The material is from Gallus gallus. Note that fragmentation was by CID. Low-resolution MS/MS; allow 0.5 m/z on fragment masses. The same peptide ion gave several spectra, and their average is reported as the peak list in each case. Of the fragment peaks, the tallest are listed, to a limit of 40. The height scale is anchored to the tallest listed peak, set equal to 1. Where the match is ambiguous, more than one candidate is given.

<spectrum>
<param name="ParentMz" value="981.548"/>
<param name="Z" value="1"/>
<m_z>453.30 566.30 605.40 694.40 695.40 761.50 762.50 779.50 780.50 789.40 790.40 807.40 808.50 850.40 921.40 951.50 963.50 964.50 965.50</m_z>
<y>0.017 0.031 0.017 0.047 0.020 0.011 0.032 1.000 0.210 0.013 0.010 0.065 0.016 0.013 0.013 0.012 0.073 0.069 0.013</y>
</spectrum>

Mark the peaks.
566.30 b5, 694.40 b6, 807.40 b7, 779.50 y6 or a7, 963.50 parent-H2O, 695.40 b6 isotope, 808.50 b7 isotope

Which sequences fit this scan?
SDHLLQIR
Reliability: very strong

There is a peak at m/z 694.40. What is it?
m/z: 694.40 | Ion: b6 | Description: the first 6 residues (SDHLLQ), charge 1+

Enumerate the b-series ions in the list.
b5, b6 and b7.